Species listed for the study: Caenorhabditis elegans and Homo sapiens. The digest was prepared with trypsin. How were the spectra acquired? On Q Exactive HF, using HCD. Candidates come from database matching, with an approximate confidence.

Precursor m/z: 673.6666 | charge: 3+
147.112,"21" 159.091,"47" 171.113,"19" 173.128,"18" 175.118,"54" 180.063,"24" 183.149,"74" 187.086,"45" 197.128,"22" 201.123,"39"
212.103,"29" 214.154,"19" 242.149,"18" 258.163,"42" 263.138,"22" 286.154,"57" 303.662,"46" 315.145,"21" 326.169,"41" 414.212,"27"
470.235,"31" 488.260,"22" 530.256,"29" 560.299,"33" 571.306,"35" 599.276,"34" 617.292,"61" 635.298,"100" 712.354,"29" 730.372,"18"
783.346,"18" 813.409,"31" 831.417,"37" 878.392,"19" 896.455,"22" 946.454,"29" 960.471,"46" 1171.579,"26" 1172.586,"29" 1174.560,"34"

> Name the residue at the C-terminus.
R, that is, arginine.

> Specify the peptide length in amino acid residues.
Residue count: 17.

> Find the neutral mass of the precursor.
The calculation (m/z − 1.00728) × 3 returns 2017.978 Da.

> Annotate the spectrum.
- y1, 175.118
- y4, 530.256
- y5, 617.292
- y6, 730.372
- y7, 831.417
- y8, 946.454
- y10, 1174.560
- b4, 488.260
- b5, 635.298
- b8, 960.471
- y2-H2O, 286.154
- y5-H2O, 599.276
- y6-H2O, 712.354
- y7-H2O, 813.409
- b7-H2O^2, 414.212
- internal-LS-CO, 173.128
- internal-LS, 201.123
- internal-PID, 326.169

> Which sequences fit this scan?
- RM[+15.9949]LAM[+15.9949]PIDLDTLSPEER: 99%

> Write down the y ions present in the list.
y1, y4, y5, y6, y7, y8 and y10.